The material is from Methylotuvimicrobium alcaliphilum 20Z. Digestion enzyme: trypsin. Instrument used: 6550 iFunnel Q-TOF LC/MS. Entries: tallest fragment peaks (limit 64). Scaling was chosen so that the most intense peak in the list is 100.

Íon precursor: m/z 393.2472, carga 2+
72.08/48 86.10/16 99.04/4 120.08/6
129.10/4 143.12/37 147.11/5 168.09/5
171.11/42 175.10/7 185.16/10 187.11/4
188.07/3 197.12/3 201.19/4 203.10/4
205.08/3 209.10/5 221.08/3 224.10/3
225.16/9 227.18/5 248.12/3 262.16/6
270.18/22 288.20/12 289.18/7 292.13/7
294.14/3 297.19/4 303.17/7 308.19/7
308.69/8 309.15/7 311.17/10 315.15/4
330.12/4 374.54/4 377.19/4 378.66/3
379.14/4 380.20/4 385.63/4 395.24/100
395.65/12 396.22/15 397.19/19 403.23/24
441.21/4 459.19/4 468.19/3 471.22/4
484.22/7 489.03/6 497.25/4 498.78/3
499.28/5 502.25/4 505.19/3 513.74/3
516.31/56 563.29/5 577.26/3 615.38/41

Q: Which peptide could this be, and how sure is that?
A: GLVLDLR
How sure: 0.95
Not ruled out: none in contention

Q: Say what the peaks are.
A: immonium V 72.08 | immonium L/I 86.10 | a2 143.12 | b2 171.11 | b3 270.18 | y2 288.20 | y5++ 308.19 | y3 403.23 | y4 516.31 | y5 615.38

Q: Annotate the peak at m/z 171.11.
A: The ion b2 accounts for m/z 171.11: the first 2 residues (GL), charge 1+.

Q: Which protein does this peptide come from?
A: Peptidase S41A, C-terminal protease (MEALZ_0439, G4SYD7), residues 235 to 241.

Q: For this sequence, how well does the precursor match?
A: m/z calculated: 393.2476. Resulting error: -1.1 ppm.

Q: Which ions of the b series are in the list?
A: b2 and b3.